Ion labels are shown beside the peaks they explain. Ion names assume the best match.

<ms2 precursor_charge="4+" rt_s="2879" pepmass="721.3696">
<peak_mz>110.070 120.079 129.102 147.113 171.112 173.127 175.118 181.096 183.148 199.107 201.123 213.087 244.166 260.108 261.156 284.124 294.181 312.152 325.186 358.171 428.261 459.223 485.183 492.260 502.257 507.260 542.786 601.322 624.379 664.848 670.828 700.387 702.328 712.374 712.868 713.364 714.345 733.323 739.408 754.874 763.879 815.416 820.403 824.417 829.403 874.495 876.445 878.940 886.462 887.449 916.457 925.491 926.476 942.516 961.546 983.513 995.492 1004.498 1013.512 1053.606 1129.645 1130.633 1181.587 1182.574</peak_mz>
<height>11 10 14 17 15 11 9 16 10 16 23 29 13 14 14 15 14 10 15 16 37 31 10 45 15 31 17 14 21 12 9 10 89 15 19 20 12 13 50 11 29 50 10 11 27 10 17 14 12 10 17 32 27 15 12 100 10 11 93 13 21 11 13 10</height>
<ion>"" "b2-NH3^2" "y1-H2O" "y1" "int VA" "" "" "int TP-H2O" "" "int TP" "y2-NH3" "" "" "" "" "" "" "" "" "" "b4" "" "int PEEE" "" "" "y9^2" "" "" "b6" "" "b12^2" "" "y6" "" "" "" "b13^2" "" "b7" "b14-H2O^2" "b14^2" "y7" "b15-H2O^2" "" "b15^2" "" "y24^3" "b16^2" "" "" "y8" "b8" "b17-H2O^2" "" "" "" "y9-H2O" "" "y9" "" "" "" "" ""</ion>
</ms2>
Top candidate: RVATPVDWKN[+0.9840]GDSVMVLPTIPEEEAK 95%
Molecular formula: C127H204N32O42S
Calculated monoisotopic mass: 2881.4532 Da
Error: -1.3 ppm
Matched intensity: 52%
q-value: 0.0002
Protein's organism: Bos taurus

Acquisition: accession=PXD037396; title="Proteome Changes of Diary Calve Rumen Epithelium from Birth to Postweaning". Sample: Bos taurus. Conditions of this sample: strain: Holstein; material: rumen epithelium. Peptides were generated by digestion with trypsin. Which instrument and fragmentation? Q Exactive HF and HCD.